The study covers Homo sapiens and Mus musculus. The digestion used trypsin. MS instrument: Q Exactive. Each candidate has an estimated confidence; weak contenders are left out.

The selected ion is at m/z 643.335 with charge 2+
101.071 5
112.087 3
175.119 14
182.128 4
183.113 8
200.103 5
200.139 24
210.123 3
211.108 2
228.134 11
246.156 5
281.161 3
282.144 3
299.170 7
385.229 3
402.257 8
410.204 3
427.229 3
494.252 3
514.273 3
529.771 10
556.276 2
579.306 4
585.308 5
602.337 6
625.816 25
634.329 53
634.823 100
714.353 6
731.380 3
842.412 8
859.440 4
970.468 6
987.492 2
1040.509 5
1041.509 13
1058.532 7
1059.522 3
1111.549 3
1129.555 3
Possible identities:
1. QVAQQEAERAR	almost certain
Calculated monoisotopic mass: 1284.6535 Da; Bonds covered: 9 of 10; Observed mass: 1284.655 Da; Order not shown by the fragments: A7-E8
Marked peaks:
* 101.071 = a1
* 112.087 = Imm-R-NH3
* 175.119 = y1
* 200.103 = internal AQ
* 200.139 = a2
* 210.123 = b2-H2O
* 211.108 = b2-NH3
* 228.134 = b2
* 246.156 = y2
* 281.161 = b3-H2O
* 282.144 = b3-NH3
* 299.170 = b3
* 385.229 = y3-NH3
* 402.257 = y3
* 410.204 = b4-NH3
* 427.229 = b4
* 494.252 = y8²⁺
* 514.273 = y4-NH3
* 529.771 = y9²⁺
* 556.276 = b10²⁺
* 579.306 = y10²⁺
* 585.308 = y5-NH3
* 602.337 = y5
* 634.329 = parent-H2O²⁺
* 634.823 = parent-NH3²⁺
* 714.353 = y6-NH3
* 731.380 = y6
* 842.412 = y7-NH3
* 859.440 = y7
* 970.468 = y8-NH3
* 987.492 = y8
* 1040.509 = b9
* 1041.509 = y9-NH3
* 1058.532 = y9
* 1111.549 = b10